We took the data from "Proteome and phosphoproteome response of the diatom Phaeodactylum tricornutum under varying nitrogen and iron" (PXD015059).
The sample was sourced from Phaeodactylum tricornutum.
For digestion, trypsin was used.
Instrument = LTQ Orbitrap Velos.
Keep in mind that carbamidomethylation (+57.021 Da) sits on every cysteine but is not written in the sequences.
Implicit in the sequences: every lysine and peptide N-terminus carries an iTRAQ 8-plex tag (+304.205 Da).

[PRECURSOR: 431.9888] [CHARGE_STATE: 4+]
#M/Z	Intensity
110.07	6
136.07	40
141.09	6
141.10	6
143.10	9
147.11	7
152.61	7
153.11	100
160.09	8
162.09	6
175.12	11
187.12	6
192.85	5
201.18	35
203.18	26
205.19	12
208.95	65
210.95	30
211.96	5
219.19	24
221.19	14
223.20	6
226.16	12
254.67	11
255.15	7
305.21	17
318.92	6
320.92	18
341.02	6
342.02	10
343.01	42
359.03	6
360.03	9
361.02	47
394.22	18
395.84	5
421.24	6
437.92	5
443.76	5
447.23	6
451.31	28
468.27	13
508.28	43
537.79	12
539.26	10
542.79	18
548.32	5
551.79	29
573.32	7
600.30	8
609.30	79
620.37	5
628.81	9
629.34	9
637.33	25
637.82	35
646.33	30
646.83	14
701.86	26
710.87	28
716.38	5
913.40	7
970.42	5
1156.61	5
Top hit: YYRVESDGK
Certainty: 99%
Runners-up: none
Modifications: only the fixed ones
Molecular formula: C63[13C]14H121N19[15N]2O23
Calculated mass: 1723.9355 Da
Intensity explained: 32%
Protein's organism: Phaeodactylum tricornutum
Precursor neutral mass: 1723.926 Da
Order not fixed by the main ion series: Y2-R3
Ions assigned: 136.07 -> immonium Y, 226.16 -> y1^2, 254.67 -> y2^2, 394.22 -> b3^2, 443.76 -> b4^2, 451.31 -> y1, 468.27 -> b1, 508.28 -> b5^2, 542.79 -> b6-H2O^2, 551.79 -> b6^2, 600.30 -> b7-H2O^2, 609.30 -> b7^2, 628.81 -> b8-H2O^2, 629.34 -> y8^2, 637.82 -> b8^2